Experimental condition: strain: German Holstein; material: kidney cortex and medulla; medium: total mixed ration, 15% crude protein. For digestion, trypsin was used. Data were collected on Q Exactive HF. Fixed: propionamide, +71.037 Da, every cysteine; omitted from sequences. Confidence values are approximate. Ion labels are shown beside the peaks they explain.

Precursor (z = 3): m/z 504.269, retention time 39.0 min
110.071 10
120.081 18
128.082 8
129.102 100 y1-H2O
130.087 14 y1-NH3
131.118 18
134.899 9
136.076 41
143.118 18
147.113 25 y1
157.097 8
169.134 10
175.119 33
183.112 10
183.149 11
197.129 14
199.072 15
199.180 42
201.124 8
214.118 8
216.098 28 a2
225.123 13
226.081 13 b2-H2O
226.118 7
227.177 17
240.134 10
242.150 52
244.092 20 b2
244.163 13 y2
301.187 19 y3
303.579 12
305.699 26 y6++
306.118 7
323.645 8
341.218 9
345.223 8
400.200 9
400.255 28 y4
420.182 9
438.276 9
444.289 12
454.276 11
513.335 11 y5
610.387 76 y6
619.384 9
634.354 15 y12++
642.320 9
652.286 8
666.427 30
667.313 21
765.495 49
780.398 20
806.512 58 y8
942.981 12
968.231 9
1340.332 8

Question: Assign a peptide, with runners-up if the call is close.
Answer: NESDMKPVPIVGPK, secure